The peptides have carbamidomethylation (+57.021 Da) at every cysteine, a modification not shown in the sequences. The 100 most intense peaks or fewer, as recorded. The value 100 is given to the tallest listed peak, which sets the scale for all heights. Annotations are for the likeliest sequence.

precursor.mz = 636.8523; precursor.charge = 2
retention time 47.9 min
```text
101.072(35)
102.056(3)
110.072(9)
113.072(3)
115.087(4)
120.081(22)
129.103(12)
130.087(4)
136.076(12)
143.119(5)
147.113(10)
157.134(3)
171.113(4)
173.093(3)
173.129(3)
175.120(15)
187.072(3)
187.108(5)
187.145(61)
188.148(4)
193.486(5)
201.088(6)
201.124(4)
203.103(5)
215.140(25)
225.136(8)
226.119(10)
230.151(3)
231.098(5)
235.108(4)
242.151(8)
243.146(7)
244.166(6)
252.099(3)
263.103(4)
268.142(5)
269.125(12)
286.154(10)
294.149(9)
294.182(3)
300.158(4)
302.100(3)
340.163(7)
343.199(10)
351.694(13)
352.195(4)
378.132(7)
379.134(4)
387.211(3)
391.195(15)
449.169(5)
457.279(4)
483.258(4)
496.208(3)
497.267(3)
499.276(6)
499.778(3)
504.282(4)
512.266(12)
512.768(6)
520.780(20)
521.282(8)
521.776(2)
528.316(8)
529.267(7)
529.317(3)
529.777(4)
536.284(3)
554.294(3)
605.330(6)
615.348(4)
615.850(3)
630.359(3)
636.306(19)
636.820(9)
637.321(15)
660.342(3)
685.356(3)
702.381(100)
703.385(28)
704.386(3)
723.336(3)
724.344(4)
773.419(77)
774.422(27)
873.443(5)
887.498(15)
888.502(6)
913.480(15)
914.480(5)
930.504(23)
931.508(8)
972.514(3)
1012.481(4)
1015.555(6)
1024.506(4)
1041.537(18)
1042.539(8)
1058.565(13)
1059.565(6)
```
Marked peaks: 175.120 y1 +R, 391.195 y3 +SE, 504.282 y4 +I, 605.330 y5 +T, 702.381 y6 +P, 351.694 y6^2+, 773.419 y7 +A, 387.211 y7^2+, 930.504 y8 +R(+0.98), 1058.565 y9 +Q, 215.140 b2 +TL, 343.199 b3 +Q, 286.154 y2-18, 685.356 y6-17, 913.480 y8-17, 1041.537 y9-17, 520.780 y9-18^2+, 483.258 b4-17, 554.294 b5-17, 187.145 a2, 173.129 int IS-28, 201.124 int IS, 242.151 int LQ, 101.072 immonium Q, 102.056 immonium E, 188.148 a2 iso1, 352.195 y6^2+ iso1, 521.282 y9-18^2+ iso1, 703.385 y6 iso1, 704.386 y6 iso2, 774.422 y7 iso1, 914.480 y8-17 iso1, 931.508 y8 iso1, 1042.539 y9-17 iso1, 1059.565 y9 iso1
Match: TLQR(+0.98)APTISER, secure
Monoisotopic mass: 1271.6834 Da
Cleavages seen: 8 of 10
Protein: Serine/threonine-protein kinase OSR1 (OXSR1, O95747)

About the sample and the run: Sample organism: Homo sapiens. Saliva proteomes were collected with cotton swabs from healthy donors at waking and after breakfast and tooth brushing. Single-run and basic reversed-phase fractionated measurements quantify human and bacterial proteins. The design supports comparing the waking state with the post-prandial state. Sample details: material: saliva; clinical group: healthy. Proteins were proteolysed with trypsin. Method used for fragmentation: HCD.